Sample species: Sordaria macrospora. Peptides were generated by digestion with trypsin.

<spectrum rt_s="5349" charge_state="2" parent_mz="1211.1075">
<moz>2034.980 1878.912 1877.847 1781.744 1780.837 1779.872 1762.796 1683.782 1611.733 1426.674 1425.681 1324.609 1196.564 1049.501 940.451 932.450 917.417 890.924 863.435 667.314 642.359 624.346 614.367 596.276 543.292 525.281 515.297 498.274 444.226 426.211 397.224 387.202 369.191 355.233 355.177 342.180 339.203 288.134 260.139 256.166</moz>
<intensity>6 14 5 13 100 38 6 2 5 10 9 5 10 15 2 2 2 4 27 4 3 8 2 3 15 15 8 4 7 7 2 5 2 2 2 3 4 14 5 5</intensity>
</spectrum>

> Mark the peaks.
y5 596.276
y6 +A 667.314
y8 +PV 863.435
y10 +GE 1049.501
y11 +F 1196.564
y12 +Q 1324.609
y13 +T 1425.681
y14 +W 1611.733
y17 +VPA 1878.912
y19 +GV 2034.980
b2 +TW 288.134
b3 +V 387.202
b4 +G 444.226
b5 +V 543.292
b6 +V 642.359
y16-NH3 1762.796
b3-H2O 369.191
b4-H2O 426.211
b5-H2O 525.281
b6-H2O 624.346
a2 260.139
a5 515.297
a6 614.367
int. VGV 256.166
int. PAW 355.177
int. VGVV 355.233
y13 13C 1426.674

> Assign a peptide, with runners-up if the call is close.
TWVGVVPAWTQFGEPVAGSYNR
Est. probability: 99%
Other contenders: -

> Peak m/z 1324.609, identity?
The signal at m/z 1324.609 is annotated y12: the last 12 residues (QFGEPVAGSYNR), charge 1+.

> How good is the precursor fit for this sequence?
That is an error of +3.8 ppm, since the calculated m/z is 1211.1029.

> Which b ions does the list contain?
b2, b3, b4, b5 and b6.

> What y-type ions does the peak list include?
y5, y6, y8, y10, y11, y12, y13, y14, y17 and y19.